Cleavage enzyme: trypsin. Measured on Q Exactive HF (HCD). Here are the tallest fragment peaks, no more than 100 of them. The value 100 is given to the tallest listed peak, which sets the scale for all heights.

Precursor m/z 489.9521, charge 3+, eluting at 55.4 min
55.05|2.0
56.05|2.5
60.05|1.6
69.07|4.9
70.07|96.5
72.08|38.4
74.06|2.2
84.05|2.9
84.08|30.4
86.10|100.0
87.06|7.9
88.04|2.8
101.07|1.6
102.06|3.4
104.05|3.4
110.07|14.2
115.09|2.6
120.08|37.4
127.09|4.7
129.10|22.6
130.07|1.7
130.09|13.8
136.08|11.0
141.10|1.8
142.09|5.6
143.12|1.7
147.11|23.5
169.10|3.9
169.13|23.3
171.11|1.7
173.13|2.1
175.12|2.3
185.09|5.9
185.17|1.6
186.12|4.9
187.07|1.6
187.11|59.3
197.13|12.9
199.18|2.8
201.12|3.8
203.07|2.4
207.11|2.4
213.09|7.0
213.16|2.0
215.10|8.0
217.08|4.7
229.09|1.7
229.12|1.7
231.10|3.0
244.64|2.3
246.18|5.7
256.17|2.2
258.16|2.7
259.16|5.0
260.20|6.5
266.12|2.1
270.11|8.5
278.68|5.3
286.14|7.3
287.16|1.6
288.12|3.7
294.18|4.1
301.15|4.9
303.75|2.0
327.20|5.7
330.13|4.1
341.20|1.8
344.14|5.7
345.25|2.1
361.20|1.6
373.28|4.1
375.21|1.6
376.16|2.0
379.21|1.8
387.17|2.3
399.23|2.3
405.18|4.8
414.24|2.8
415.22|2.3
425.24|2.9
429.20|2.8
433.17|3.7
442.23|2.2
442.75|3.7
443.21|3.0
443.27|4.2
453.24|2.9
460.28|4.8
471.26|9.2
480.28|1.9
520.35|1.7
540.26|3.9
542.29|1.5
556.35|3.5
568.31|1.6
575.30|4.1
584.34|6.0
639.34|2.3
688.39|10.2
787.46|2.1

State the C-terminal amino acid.
K, lysine.

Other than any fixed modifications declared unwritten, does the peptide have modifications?
No modification to report.

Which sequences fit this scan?
1. GKDGLIPVIDDVVK, probability 99%

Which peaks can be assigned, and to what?
  70.07 Imm-P
  72.08 Imm-V
  74.06 y1²⁺
  84.08 Imm-K-NH3
  86.10 Imm-L/I
  88.04 Imm-D
  129.10 y1-H2O
  130.09 y1-NH3
  143.12 int GL-CO
  147.11 y1
  169.10 b2-NH3
  169.13 int PV-CO
  171.11 int GL
  173.13 y3²⁺
  185.17 int VI-CO
  186.12 b2
  187.11 int DV-CO
  197.13 int PV
  201.12 int ID-CO
  213.16 int VI
  215.10 int DV
  229.12 int ID
  246.18 y2
  286.14 int DGL
  301.15 b3
  330.13 int DDV
  341.20 b7²⁺
  344.14 int IDD
  345.25 y3
  399.23 int DGLI
  414.24 int KDGL
  429.20 int DDVV
  442.75 y8²⁺
  443.21 int VIDD
  453.24 b5-H2O
  460.28 y4
  471.26 b5
  540.26 int PVIDD
  556.35 a6
  575.30 y5
  584.34 b6
  639.34 int PVIDDV
  688.39 y6
  787.46 y7